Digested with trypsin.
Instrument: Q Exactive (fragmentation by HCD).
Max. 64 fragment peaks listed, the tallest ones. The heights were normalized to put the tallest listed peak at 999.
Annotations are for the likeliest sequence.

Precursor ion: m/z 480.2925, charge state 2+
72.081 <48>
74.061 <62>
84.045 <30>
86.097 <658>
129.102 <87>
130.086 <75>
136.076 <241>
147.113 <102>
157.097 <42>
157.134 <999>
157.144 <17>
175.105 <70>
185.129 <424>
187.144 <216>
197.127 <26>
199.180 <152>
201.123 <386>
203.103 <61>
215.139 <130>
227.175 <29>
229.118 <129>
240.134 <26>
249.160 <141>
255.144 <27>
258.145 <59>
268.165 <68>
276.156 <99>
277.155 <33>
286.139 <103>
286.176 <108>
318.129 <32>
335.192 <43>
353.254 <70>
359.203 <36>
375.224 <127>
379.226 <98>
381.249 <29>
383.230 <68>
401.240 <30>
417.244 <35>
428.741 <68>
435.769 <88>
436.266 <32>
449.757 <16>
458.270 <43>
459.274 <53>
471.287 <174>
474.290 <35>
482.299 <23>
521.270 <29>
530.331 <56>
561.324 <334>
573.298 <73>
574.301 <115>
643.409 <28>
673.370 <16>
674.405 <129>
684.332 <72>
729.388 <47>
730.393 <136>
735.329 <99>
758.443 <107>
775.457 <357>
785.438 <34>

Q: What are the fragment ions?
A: 147.113 y1+ | 276.156 y2+ | 375.224 y3+ | 474.290 y4+ | 561.324 y5+ | 674.405 y6+ | 775.457 y7+ | 185.129 b2+ | 286.176 b3+ | 129.102 y1-H2O+ | 130.086 y1-NH3+ | 258.145 y2-H2O+ | 379.226 y7-H2O++ | 435.769 y8-H2O++ | 268.165 b3-H2O+ | 381.249 b4-H2O+ | 157.134 a2+ | 471.287 prec-H2O++ | 187.144 int. LT-CO | 197.127 int. LT-H2O | 201.123 int. IS | 215.139 int. LT | 229.118 int. VE | 401.240 int. TISV | 72.081 imm V | 74.061 imm T | 84.045 imm E-H2O | 86.097 imm L/I

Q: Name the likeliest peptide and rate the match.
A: ALTISVVEK
Est. probability: 99%